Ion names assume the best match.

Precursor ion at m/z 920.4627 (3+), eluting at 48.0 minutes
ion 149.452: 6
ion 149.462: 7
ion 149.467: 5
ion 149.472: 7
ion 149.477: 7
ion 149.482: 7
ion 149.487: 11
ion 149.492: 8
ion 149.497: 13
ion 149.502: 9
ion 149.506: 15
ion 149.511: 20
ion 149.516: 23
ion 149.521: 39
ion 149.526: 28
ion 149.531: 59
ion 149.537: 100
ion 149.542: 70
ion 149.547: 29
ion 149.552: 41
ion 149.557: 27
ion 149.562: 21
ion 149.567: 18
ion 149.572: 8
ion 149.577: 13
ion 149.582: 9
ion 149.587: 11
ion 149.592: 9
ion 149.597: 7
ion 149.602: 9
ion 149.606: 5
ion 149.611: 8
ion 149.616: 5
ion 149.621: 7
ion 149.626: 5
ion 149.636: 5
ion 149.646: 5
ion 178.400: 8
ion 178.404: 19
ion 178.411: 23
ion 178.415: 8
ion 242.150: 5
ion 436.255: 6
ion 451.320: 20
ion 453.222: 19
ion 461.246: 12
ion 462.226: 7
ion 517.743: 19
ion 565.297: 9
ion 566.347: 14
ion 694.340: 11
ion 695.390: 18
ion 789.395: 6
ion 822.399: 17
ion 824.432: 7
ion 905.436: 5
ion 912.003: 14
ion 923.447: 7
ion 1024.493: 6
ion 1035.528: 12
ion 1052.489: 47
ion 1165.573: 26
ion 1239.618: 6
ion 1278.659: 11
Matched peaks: 436.255 [b1], 451.320 [y1], 461.246 [y5++], 565.297 [b2], 566.347 [y2], 694.340 [b3], 695.390 [y3], 789.395 [y11-NH3++], 822.399 [b4], 824.432 [y4], 905.436 [b5-H2O], 923.447 [b5], 1024.493 [a6], 1035.528 [y6], 1052.489 [b6], 1165.573 [b7], 1239.618 [y8], 1278.659 [b8]
Top candidate: [+304.2071]-MEEQTEILQNGFNPEEDK[+304.2071] - very strong, 99%
Mods: a TMTpro tag on the N-terminus and a TMTpro tag on K18
Bond coverage: 15 of 17
Precursor neutral mass: 2758.366 Da
Order taken from the database: Q9-N10, G11-F12

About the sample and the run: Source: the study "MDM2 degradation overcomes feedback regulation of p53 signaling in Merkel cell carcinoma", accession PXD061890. Sample: Homo sapiens. Proteolytic enzyme: trypsin. MS/MS on Orbitrap Fusion Lumos, fragmentation by HCD.